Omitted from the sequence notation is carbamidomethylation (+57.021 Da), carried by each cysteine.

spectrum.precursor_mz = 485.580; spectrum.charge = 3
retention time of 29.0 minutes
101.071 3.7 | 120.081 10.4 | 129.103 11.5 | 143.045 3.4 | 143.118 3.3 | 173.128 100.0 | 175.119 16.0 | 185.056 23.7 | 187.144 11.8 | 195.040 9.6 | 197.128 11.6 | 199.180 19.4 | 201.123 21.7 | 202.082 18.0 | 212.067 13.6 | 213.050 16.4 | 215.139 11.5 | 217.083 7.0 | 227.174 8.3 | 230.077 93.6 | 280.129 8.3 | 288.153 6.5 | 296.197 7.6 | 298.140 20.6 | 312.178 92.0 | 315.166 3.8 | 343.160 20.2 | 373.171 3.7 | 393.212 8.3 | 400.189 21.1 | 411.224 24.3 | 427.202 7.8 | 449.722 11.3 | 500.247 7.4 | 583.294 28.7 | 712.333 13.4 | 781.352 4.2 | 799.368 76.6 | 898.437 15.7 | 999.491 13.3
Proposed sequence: DNLITVSEGVDHR
Confidence in the match: secure, 99%
Other possibilities: nothing close
Modified residues: none
Theoretical neutral mass: 1453.7161 Da
Share of listed intensity explained: 83%
Bond coverage: 10 of 12
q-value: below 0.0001
Source protein: Inosine-5'-monophosphate dehydrogenase (guaB, A0A0H3C768)
Location: 155-167
Organism: Caulobacter vibrioides
Assigned peaks:
  175.119 y1 +R
  312.178 y2 +H
  427.202 y3 +D
  583.294 y5 +GV
  712.333 y6 +E
  799.368 y7 +S
  400.189 y7++
  898.437 y8 +V
  449.722 y8++
  999.491 y9 +T
  500.247 y9++
  230.077 b2 +DN
  343.160 b3 +L
  781.352 y7-H2O
  212.067 b2-H2O
  213.050 b2-NH3
  202.082 a2
  315.166 a3
  173.128 int. TV-CO
  187.144 int. IT-CO
  197.128 int. IT-H2O
  199.180 int. LI-CO
  201.123 int. TV
  215.139 int. IT
  217.083 int. SE
  227.174 int. LI
  288.153 int. TVS
  373.171 int. VSEG

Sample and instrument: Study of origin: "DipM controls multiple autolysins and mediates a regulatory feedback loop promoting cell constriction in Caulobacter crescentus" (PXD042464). The biological material was derived from Caulobacter vibrioides. Sample conditions: strain: NA1000 derivative; material: cells; extract: anti-FLAG co-immunoprecipitation after formaldehyde crosslinking. The digesting enzyme was trypsin. MS/MS on Q Exactive Plus, fragmentation by HCD.